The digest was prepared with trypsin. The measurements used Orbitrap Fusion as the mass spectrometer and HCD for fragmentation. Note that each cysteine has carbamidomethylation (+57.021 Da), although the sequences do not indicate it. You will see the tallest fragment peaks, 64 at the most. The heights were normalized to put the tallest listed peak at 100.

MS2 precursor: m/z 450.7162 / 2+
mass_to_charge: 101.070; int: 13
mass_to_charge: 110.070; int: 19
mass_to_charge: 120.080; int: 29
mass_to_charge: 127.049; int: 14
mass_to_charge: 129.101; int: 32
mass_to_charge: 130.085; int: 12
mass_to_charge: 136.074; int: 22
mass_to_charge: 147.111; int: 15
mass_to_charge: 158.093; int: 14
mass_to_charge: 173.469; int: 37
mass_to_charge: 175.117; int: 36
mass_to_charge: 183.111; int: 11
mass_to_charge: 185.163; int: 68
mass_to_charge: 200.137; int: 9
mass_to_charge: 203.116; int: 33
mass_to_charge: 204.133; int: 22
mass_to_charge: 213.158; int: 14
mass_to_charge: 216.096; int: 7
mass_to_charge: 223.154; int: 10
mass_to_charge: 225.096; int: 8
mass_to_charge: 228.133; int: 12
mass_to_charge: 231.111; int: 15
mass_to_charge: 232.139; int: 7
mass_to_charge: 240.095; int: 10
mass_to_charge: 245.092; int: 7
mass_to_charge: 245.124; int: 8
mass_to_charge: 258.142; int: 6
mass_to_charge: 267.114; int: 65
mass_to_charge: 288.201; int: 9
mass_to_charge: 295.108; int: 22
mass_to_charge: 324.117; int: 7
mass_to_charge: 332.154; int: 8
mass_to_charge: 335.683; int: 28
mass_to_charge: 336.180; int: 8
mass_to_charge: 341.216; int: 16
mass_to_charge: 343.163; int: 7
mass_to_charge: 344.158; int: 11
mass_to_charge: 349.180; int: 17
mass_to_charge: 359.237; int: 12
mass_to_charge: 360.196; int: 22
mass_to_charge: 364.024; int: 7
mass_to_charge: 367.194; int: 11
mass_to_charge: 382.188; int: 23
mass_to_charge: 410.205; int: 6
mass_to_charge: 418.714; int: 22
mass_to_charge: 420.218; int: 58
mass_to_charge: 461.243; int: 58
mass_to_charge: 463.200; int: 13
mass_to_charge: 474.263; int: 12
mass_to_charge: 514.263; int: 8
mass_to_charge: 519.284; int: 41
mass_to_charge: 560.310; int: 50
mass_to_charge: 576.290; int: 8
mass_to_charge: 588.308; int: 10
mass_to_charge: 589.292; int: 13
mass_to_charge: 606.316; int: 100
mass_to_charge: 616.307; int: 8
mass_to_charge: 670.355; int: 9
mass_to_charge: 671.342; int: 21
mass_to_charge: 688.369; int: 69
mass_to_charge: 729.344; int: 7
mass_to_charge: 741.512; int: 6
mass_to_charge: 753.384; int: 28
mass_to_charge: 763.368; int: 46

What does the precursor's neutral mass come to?
899.418 Da = 2 × (m/z − 1.00728).

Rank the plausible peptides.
{"M[Oxidation]FSVASSR": 0.99}

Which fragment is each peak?
175.117 y1, 349.180 y3, 420.218 y4, 519.284 y5, 606.316 y6, 753.384 y7, 295.108 b2, 158.093 y1-NH3, 245.124 y2-NH3, 332.154 y3-NH3, 588.308 y6-H2O, 589.292 y6-NH3, 231.111 b2-CH4SO, 463.200 b4-H2O, 267.114 a2, 418.714 prec-CH4SO(2+), 258.142 SVA internal, 120.080 F immonium
Probable co-eluting peptide: LVQVTGAGR, 2+, precursor 450.77. Ions: 213.158 b2, 232.139 y2, 341.216 b3, 360.196 y4, 461.243 y5, 560.310 y6, 688.369 y7